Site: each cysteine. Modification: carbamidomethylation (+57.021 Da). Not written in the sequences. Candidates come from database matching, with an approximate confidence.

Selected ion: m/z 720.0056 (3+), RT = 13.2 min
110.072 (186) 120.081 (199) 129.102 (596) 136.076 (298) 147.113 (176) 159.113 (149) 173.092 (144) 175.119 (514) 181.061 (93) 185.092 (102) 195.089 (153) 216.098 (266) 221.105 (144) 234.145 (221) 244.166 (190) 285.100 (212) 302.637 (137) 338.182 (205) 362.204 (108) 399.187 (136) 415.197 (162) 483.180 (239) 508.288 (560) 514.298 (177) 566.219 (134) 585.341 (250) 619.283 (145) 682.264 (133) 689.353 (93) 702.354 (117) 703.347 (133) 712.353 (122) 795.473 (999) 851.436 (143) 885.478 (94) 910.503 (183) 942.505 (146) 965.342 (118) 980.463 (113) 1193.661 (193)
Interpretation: M[Oxidation]HANQDHDPSVDPIAPLER
ID confidence: 90%
PTMs: oxidation on M1; Backbone bonds with an ion: 7 of 18; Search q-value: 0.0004; Protein: Beta-amylase (BRADI_1g25440v3, I1GTP8); Organism: Brachypodium distachyon; Residues whose order the peaks leave open: M1-H2, A3-D8, P9-V11, P13-I14, P16-E18
Fragment annotation: 110.072 Imm-H | 175.119 y1 | 221.105 b2-CH4SO | 285.100 b2 | 399.187 internal-DPSV | 483.180 b8²⁺ | 514.298 y4 | 566.219 b10-H2O²⁺ | 585.341 y5 | 682.264 b12²⁺ | 795.473 y7 | 910.503 y8 | 965.342 b8 | 1193.661 y11

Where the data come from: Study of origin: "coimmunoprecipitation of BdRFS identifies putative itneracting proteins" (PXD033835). The sample was obtained from Brachypodium distachyon. The sample: material: leaf; health: healthy; extract: co-immunoprecipitation eluate, in-gel trypsin digest. Digestion of the proteins employed trypsin. Fragmentation: HCD; instrument: Q Exactive HF.